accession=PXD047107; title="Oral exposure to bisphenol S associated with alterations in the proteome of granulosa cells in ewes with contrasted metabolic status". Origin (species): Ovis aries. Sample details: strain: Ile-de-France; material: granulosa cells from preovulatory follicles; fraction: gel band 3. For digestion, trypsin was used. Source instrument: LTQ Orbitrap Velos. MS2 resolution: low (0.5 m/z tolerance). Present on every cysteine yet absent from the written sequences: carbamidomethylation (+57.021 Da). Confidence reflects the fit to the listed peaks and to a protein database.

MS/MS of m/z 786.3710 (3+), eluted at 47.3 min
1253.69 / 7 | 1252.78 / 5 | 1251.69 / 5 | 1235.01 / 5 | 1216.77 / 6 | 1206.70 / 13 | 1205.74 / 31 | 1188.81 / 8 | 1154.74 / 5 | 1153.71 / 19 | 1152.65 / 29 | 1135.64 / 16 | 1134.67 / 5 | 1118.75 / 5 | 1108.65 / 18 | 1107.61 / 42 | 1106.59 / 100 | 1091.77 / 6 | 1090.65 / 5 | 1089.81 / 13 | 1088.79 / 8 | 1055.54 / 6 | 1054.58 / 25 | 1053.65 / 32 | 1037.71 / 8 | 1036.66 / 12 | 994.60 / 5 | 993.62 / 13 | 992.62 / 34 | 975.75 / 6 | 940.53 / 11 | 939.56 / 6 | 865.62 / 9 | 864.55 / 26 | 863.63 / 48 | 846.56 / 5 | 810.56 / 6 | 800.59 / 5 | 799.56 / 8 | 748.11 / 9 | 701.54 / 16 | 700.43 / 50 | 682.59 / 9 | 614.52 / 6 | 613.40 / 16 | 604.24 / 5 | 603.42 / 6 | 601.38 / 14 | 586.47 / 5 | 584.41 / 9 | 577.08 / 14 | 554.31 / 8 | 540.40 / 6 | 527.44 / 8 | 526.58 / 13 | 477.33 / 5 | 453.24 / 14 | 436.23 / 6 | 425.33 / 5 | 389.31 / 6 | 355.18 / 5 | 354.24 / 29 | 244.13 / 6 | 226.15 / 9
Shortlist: {"[Gln->pyro-Glu]-QNQVKDNENVVNEYSSHLEK": 0.99}
Formula: C99H153N29O38
Calculated mass: 2356.0931 Da
Share of listed intensity explained: 72%
Backbone bonds with an ion: 13 of 19
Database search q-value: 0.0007
Neutral mass: 2356.091 Da
Residues whose order the peaks leave open: Q1-N2, K5-N7, S16-H17, L18-K20
Peak assignments: b2 = 226.15, b3 = 354.24, b3 isotope = 355.18, y3 = 389.31, a4 = 425.33, b4 = 453.24, b10 2+ = 577.08, y10 2+ = 603.42, y5 = 613.40, y5 isotope = 614.52, y6 = 700.43, y6 isotope = 701.54, b13 2+ = 748.11, b7 = 810.56, y7-NH3 = 846.56, y7 = 863.63, y7 isotope = 864.55, b8 = 939.56, y8 = 992.62, y8 isotope = 993.62, b9 = 1053.65, b9 isotope = 1054.58, y9 = 1106.59, y9 isotope = 1107.61, b10-H2O = 1134.67, b10-NH3 = 1135.64, b10 = 1152.65, b10 isotope = 1153.71, y10 = 1205.74, y10 isotope = 1206.70, b11 = 1251.69, b11 isotope = 1252.78